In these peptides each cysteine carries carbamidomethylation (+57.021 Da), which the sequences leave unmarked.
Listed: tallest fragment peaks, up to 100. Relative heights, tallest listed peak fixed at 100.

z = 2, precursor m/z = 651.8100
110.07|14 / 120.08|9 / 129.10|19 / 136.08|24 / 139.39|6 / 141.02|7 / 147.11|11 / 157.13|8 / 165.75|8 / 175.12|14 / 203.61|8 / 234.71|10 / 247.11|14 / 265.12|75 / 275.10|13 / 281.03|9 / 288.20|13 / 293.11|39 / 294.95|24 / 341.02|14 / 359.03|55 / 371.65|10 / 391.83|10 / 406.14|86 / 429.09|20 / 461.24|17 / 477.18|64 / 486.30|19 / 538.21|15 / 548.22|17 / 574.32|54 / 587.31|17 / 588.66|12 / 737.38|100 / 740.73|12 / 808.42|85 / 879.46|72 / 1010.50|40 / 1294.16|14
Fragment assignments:
y1-H2O	129.10
Y immonium	136.08
y1	147.11
a2	265.12
b2-H2O	275.10
b2	293.11
b3-H2O	406.14
y4	461.24
b4-H2O	477.18
b5-H2O	548.22
y5	574.32
y6	737.38
y7	808.42
y8	879.46
y9	1010.50
Proposed sequence: EYMAAYIENAK
Confidence: fairly confident
Mods: none
Chemical formula: C58H87N13O19S
Theoretical neutral mass: 1301.5962 Da
Precursor error: +7.1 ppm
Cleavages seen: 7 of 10
Protein's organism: Homo sapiens

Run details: Sample from Homo sapiens. Fragmentation by HCD.